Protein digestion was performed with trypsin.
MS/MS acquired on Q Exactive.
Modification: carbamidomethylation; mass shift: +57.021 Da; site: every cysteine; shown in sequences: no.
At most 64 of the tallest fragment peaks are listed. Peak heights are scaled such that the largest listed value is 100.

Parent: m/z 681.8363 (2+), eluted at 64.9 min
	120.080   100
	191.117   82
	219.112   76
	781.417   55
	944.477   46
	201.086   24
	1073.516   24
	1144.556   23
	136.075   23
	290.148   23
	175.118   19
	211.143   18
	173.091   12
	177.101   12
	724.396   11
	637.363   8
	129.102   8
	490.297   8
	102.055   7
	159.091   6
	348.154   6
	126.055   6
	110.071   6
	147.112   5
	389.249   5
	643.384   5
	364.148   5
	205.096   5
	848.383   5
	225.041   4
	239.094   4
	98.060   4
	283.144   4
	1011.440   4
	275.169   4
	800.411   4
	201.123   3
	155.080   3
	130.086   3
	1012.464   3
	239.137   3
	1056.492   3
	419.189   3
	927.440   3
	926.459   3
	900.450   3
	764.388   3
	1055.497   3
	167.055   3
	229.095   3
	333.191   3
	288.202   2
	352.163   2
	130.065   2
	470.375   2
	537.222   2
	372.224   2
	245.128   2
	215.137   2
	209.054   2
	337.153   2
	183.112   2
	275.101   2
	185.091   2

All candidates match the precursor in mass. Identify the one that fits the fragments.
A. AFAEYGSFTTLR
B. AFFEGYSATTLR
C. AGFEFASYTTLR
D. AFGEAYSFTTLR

The answer is A, AFAEYGSFTTLR. Matching the b and y ions to the spectrum gives 13 for A, 6 for B, 4 for C and 8 for D.

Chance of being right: 0.99
Peak assignments:
* 175.118 = y1
* 288.202 = y2
* 389.249 = y3
* 490.297 = y4
* 637.363 = y5
* 724.396 = y6
* 781.417 = y7
* 944.477 = y8
* 1073.516 = y9
* 1144.556 = y10
* 219.112 = b2
* 290.148 = b3
* 419.189 = b4
* 372.224 = y3-NH3
* 764.388 = y7-NH3
* 1056.492 = y9-NH3
* 191.117 = a2
* 173.091 = internal-AE-CO
* 201.086 = internal-AE
* 215.137 = internal-TL
* 348.154 = internal-FAE
* 364.148 = internal-AEY
* 102.055 = E immonium
* 120.080 = F immonium
* 136.075 = Y immonium